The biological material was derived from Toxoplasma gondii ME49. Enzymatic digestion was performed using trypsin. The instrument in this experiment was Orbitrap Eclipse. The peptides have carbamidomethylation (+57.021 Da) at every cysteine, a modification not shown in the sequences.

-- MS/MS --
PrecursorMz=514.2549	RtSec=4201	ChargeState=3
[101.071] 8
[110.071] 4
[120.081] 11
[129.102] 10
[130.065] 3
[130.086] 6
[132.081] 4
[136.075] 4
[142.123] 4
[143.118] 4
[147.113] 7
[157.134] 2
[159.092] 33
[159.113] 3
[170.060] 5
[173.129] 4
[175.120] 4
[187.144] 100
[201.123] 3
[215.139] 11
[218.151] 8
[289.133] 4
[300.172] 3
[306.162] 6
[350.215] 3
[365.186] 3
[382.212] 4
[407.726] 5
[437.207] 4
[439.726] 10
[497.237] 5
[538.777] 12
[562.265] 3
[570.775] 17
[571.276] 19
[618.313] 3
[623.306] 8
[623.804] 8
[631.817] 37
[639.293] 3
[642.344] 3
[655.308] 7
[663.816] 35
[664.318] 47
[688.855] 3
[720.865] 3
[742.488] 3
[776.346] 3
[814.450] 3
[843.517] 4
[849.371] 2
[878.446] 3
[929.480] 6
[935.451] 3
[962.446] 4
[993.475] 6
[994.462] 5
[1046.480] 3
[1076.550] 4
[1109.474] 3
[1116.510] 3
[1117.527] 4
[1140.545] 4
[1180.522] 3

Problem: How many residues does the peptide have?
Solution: 12 residues.

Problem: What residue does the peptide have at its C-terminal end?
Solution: Lysine (K)

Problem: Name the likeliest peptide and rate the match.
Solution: TLWFDDRELM[Oxidation]AK 0.99

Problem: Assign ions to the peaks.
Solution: [(120.081, "imm(F)"), (129.102, "y1-H2O"), (130.086, "y1-NH3"), (147.113, "y1"), (159.092, "imm(W)"), (187.144, "a2"), (201.123, "y2-NH3"), (215.139, "b2"), (218.151, "y2"), (300.172, "int LW"), (350.215, "y6-CH4SO++"), (365.186, "y3"), (382.212, "y6++"), (407.726, "y7-CH4SO++"), (439.726, "y7++"), (497.237, "y8++"), (538.777, "y9-CH4SO++"), (562.265, "y9-NH3++"), (570.775, "y9++"), (571.276, "y9++ isotope"), (631.817, "y10-CH4SO++"), (655.308, "y10-NH3++"), (663.816, "y10++"), (664.318, "y10++ isotope"), (814.450, "y7-CH4SO"), (878.446, "y7"), (993.475, "y8"), (1140.545, "y9")]

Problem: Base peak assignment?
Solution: The annotation at m/z 187.144 is a2, which stands for the first 2 residues (TL), charge 1+, minus CO.

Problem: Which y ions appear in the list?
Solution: y1, y2, y3, y6, y7, y8, y9 and y10.

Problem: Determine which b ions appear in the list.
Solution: b2.